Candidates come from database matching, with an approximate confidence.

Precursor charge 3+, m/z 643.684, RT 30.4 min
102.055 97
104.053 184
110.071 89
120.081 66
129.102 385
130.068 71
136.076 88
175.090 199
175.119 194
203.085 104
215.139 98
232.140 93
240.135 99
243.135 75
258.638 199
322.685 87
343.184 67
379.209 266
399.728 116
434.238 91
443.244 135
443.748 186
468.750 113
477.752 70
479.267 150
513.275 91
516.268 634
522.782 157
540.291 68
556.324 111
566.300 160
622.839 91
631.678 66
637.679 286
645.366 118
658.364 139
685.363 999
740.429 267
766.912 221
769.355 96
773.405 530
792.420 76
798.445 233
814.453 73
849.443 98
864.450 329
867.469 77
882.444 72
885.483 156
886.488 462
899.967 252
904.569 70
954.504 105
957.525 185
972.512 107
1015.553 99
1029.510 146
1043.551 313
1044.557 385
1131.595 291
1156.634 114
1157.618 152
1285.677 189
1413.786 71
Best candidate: ARASLGEISSALEKHFGR (99%)
Protein: methylmalonyl-CoA mutase (Amuc_1983, B2UNS8); Protein's organism: Akkermansia muciniphila
Annotated peaks: 685.363 (b7); 516.268 (y4); 773.405 (y6); 886.488 (y7); 1044.557 (y9); 1043.551 (b11); 1131.595 (y10); 637.679 (p-H2O+++); 379.209 (y3); 798.445 (b8); 766.912 (b15-H2O++); 258.638 (y4++); 175.119 (y1); 1285.677 (b13); 443.748 (y7++); 957.525 (y8); 566.300 (y10++); 522.782 (y9++); 885.483 (b9); 479.267 (y8++); 443.244 (b9++); 399.728 (b8++); 1156.634 (b12); 556.324 (b6); 972.512 (b10); 954.504 (b10-H2O); 1015.553 (a11); 215.139 (int. EI-CO); 849.443 (b16++); 102.055 (Imm-E); 232.140 (y2); 434.238 (b9-H2O++); 513.275 (b11-H2O++); 622.839 (y11++); 110.071 (Imm-H); 322.685 (y5++); 867.469 (b9-H2O); 243.135 (int. EI); 477.752 (b10-H2O++); 343.184 (b7++); 120.081 (Imm-F)

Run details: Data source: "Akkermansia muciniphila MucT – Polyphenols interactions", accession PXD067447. Source species: Akkermansia muciniphila ATCC BAA-835. Digestion of the proteins employed trypsin. Precursors were fragmented using HCD; instrument: Orbitrap Exploris 480.